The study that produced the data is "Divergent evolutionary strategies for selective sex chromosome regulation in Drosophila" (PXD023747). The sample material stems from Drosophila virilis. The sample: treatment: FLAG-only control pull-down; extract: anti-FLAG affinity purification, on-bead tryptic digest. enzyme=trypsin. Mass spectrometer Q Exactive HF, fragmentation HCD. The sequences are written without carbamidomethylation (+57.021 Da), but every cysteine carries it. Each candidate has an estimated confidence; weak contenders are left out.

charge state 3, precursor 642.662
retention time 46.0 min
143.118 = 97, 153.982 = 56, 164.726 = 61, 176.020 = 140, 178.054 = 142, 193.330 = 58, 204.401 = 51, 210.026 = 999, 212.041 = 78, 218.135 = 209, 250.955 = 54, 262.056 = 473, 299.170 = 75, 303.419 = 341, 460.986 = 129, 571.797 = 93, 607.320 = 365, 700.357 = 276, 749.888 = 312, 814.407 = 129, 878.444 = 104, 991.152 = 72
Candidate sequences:
1. AVQEVADASETPAPTRAGR, probability 90%
Modified residues: none
Formula: C79H132N26O30
Share of listed intensity explained: 34%
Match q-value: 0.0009
Species: Drosophila virilis
Assigned peaks:
m/z 143.118: a2
m/z 299.170: b3
m/z 571.797: y11^2
m/z 607.320: y12^2
m/z 700.357: y14^2
m/z 749.888: y15^2
m/z 814.407: y16^2
m/z 878.444: y17^2